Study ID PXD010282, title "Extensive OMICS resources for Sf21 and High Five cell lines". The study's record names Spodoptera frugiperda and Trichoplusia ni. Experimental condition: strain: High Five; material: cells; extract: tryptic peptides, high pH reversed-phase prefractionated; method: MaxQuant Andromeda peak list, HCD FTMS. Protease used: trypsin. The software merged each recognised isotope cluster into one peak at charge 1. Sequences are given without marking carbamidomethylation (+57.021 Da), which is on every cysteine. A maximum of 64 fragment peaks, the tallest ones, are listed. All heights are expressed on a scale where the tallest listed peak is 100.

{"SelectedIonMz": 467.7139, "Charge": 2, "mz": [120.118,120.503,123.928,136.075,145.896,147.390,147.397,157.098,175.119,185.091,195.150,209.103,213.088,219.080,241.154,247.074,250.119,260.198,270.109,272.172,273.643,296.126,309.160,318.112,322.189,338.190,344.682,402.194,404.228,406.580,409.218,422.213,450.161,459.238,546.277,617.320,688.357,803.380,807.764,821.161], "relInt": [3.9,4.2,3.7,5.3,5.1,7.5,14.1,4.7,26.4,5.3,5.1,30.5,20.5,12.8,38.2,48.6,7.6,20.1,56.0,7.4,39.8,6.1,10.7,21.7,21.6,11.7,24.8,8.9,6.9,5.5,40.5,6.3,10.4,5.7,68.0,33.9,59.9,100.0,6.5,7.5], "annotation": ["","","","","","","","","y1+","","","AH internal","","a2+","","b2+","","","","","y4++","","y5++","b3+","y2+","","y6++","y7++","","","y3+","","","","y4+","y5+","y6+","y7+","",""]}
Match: MDAAHSFR
Match probability: 99%
PTMs: none
Formula: C39H59N13O12S
Precursor mass error: +0.6 ppm
Intensity explained: 67%
Observed mass: 933.413 Da
Termini: one end was not made by the enzyme